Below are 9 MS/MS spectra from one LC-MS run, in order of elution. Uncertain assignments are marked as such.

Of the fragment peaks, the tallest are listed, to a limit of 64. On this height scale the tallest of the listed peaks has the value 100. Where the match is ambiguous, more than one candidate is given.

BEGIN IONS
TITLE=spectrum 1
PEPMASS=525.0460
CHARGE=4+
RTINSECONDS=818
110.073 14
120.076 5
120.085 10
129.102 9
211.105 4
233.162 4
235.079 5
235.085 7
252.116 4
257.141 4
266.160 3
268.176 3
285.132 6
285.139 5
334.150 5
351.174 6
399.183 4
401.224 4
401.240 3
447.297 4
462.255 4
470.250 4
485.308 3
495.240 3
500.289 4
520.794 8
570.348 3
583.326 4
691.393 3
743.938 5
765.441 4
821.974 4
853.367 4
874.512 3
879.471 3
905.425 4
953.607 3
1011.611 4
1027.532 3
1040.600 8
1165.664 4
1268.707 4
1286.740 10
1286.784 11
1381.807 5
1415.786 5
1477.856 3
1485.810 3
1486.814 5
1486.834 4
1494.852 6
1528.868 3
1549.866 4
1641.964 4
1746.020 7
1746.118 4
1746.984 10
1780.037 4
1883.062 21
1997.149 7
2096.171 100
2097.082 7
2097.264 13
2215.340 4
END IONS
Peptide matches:
  VNHFIAEFKRKHKKDIS - 0.90
Interpreted peaks:
110.073,H immonium
334.150,b3-NH3+
351.174,b3+
462.255,y4+
520.794,precursor-NH3++++
570.348,y9++
743.938,y12++
1011.611,y8+
1286.784,y10+
1415.786,y11+
1486.834,y12+
1746.020,b14-H2O+
1746.984,y14+

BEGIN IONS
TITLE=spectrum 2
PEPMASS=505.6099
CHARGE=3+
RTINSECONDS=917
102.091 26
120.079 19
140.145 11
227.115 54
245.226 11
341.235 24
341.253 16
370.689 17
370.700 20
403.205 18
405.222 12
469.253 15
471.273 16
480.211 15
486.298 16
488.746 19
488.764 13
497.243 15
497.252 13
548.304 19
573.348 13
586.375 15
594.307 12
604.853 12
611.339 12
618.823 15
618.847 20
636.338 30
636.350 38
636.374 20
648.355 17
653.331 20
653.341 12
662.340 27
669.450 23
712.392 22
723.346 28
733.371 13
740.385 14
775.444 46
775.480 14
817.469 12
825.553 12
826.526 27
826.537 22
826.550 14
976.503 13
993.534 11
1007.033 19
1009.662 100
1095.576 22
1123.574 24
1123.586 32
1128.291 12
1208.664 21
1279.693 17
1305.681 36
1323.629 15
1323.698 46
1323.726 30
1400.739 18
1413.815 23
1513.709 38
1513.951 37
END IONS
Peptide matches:
  SRPGRGEPRFISVG - 0.80
  anything else - 0.20
Interpreted peaks:
120.079,F immonium
227.115,b2-NH3+
370.689,b7++
488.764,b9-NH3++
594.307,b6-NH3+
611.339,b6+
618.823,b11-NH3++
636.350,y12++
662.340,b12-NH3++
723.346,b7-NH3+
740.385,b7+
775.444,y7+
976.503,b9-NH3+
993.534,b9+
1123.574,b10-NH3+
1323.698,b12-NH3+

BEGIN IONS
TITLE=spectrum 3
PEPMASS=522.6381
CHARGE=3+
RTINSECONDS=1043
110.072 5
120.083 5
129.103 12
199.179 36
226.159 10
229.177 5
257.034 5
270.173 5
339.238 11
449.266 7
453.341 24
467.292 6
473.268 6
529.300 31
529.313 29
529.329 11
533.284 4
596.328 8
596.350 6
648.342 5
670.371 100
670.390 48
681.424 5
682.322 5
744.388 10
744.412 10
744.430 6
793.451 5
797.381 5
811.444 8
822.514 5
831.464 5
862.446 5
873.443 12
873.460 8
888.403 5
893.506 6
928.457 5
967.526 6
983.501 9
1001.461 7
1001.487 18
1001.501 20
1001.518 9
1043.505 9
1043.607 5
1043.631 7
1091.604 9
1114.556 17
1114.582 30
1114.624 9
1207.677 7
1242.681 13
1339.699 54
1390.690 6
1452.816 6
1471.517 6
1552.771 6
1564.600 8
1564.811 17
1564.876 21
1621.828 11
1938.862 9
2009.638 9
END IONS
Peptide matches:
  ILPKIQESQPRSGL - 0.99
Interpreted peaks:
199.179,a2+
339.238,int. LPK
529.313,y5+
670.371,y12++
822.514,b7+
873.443,y8+
1001.501,y9+
1114.582,y10+
1242.681,y11+
1452.816,y13+

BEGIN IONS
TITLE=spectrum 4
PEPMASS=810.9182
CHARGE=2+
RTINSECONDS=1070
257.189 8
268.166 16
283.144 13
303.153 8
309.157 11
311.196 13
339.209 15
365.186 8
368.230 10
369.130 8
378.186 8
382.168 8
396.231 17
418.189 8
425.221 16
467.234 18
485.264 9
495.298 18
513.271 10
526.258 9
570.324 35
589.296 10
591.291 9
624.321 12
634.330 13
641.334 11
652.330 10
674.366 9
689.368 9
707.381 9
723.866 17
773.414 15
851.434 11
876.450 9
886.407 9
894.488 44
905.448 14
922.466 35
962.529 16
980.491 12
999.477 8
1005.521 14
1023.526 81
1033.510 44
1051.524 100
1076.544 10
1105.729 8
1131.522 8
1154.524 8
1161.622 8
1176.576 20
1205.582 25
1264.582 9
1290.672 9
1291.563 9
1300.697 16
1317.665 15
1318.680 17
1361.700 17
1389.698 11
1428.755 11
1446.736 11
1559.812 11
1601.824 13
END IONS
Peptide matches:
  EPRPTAPSSGAPGLAGVG - 0.90
Interpreted peaks:
268.166,int. PGL
365.186,b3-H2O+
526.258,b11++
570.324,y7+
634.330,b6-H2O+
652.330,b6+
689.368,y16-NH3++
723.866,b16++
773.414,b17++
905.448,b9-H2O+
980.491,b10+
1023.526,a11+
1033.510,b11-H2O+
1051.524,b11+
1131.522,b12-NH3+
1205.582,b13+
1290.672,a14+
1318.680,b14+
1389.698,b15+
1446.736,b16+

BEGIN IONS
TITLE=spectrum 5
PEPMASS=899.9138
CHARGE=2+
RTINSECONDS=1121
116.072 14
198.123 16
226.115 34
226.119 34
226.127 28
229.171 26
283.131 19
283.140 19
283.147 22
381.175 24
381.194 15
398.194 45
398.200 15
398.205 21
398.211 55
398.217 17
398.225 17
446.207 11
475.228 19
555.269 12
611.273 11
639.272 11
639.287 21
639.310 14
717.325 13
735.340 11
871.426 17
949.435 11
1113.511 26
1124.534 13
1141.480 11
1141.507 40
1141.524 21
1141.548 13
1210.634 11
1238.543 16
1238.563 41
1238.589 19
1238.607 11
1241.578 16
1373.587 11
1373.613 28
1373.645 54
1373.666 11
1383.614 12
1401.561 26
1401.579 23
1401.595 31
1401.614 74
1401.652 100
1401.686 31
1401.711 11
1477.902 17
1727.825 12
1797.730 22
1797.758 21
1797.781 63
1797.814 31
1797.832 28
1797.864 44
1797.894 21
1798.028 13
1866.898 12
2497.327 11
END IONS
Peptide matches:
  YPHGPSPYPQGGYPQGP - 0.90
Interpreted peaks:
116.072,y1+
283.140,y3-H2O+
381.175,y4-NH3+
398.205,y4+
446.207,int. YPQG
611.273,b12-NH3++
639.287,b6+
1124.534,b10+
1238.563,b12+
1383.614,b13-H2O+
1401.614,b13+
1401.652,y14+

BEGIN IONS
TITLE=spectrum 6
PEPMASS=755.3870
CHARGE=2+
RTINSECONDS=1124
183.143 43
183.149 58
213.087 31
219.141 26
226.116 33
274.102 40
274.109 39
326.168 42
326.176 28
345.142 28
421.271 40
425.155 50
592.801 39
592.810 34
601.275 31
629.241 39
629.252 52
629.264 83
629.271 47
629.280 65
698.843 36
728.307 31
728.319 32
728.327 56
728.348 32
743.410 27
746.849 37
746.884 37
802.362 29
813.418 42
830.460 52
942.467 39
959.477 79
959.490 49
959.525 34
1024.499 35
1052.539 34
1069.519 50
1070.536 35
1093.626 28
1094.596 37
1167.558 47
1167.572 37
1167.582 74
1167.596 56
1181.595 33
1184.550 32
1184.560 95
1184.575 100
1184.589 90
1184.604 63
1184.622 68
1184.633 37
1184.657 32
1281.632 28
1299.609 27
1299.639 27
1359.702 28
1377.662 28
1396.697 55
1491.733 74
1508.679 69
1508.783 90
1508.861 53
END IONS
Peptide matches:
  LPDPQESIQRAAAN - 0.90
Interpreted peaks:
183.149,a2+
326.168,b3+
345.142,int. QES
592.801,y11++
698.843,y13++
743.410,y7+
746.884,precursor-NH3++
813.418,y8-NH3+
830.460,y8+
942.467,y9-NH3+
959.490,y9+
1069.519,y10-H2O+
1070.536,y10-NH3+
1167.572,y11-NH3+
1184.604,y11+
1281.632,y12-H2O+
1299.639,y12+
1359.702,b13-H2O+
1396.697,y13+

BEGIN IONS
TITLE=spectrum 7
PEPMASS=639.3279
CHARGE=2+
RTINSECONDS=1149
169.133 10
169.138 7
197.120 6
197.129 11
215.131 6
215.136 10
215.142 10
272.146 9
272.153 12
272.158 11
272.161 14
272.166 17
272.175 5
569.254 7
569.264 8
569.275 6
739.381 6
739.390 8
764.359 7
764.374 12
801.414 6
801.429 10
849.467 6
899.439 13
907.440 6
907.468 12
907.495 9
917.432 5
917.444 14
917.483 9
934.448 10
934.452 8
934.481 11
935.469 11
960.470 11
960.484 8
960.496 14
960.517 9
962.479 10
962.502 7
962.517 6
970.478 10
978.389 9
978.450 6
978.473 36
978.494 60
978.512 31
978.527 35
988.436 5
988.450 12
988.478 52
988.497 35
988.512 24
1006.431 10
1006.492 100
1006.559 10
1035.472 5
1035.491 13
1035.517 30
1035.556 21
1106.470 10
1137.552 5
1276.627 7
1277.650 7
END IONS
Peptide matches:
  ELSFGRGSTAPVG - 0.90
Interpreted peaks:
215.142,a2+
272.161,y3+
801.414,y9+
917.444,b9-H2O+
935.469,b9+
978.494,a10+
988.478,b10-H2O+
1006.492,b10+
1035.517,y11+
1277.650,precursor+

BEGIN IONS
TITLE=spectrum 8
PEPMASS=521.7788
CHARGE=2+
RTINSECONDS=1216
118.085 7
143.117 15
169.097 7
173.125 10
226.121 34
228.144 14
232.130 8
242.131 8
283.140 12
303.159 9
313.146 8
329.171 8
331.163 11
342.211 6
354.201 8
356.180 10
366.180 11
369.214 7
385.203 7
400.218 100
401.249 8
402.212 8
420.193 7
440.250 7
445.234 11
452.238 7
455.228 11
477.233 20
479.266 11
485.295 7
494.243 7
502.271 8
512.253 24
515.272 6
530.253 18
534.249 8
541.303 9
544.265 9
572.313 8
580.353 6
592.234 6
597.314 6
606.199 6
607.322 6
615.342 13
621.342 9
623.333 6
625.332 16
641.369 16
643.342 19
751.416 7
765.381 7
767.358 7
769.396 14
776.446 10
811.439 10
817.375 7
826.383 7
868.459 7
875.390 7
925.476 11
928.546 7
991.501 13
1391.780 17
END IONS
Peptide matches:
  SSVGAAGIPAGGV - 0.95
Interpreted peaks:
118.085,y1+
226.121,int. PAG
232.130,y3+
283.140,int. PAGG
313.146,b4-H2O+
331.163,b4+
400.218,y5+
455.228,b6-H2O+
512.253,b7-H2O+
530.253,b7+
625.332,b8-H2O+
641.369,y8+
643.342,b8+
811.439,b10+
868.459,b11+
925.476,b12+

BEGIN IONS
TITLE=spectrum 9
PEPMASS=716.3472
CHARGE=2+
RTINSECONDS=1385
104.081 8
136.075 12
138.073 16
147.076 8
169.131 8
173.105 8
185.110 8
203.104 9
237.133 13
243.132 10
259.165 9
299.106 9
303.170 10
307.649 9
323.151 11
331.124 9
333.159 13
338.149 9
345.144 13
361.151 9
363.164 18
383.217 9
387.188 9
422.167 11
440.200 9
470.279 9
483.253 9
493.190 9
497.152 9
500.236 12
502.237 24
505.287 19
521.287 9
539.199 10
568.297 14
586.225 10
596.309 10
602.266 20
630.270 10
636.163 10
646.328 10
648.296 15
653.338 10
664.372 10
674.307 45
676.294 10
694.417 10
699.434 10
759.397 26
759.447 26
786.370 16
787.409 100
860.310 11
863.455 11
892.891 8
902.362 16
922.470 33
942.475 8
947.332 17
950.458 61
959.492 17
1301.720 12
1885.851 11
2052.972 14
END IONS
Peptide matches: unidentified

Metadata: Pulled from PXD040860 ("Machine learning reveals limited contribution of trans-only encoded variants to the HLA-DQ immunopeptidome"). organism=Homo sapiens. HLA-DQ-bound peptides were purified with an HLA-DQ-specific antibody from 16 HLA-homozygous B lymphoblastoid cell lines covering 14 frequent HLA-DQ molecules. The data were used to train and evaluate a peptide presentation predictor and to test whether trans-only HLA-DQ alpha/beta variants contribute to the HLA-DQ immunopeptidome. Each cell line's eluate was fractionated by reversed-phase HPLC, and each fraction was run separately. Sample conditions: run type: fraction series; strain: IHW09043; material: HLA-homozygous B lymphoblastoid cells; medium: RPMI with 15% fetal bovine serum and sodium pyruvate; extract: HLA-DQ-bound peptides (SPVL3 antibody affinity eluate); fraction: RP-HPLC fraction 19. Enzyme: none (no digestion step). Instrument | TripleTOF 5600.